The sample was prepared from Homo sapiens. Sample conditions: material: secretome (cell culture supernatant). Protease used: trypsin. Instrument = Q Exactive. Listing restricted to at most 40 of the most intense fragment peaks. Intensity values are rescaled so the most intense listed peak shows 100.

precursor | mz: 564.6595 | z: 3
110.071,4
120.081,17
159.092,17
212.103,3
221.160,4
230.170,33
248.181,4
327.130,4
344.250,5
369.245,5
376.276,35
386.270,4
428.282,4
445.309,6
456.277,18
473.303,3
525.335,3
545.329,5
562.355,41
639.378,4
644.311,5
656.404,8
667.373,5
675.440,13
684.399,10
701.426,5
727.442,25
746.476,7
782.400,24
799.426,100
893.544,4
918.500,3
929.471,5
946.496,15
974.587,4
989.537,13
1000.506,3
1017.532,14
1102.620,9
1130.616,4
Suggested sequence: [+229.1629]-RSPNDFALWK[+229.1629], 0.99
Formula: C73[13C]8H124N18[15N]2O19 | Precursor error: +0.4 ppm | Matched intensity: 86% | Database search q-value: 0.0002 | Source protein: Cysteine--tRNA ligase, cytoplasmic (CARS1, P49589) | Location: 315-324 | Residues whose order the peaks leave open: P3-N4
Interpreted peaks:
- y1+, 376.276
- y2+, 562.355
- y3+, 675.440
- y4+, 746.476
- y5+, 893.544
- b1+, 386.270
- b2+, 473.303
- b4+, 684.399
- b5+, 799.426
- b6+, 946.496
- b7+, 1017.532
- b8+, 1130.616
- y2-NH3+, 545.329
- b2-NH3+, 456.277
- b4-NH3+, 667.373
- b5-NH3+, 782.400
- b6-NH3+, 929.471
- b7-NH3+, 1000.506
- a2+, 445.309
- a4+, 656.404
- a6+, 918.500
- a7+, 989.537
- a8+, 1102.620
- internal PN, 212.103
- internal PND, 327.130
- Imm-F, 120.081
- Imm-W, 159.092
- cleaved tag, 230.170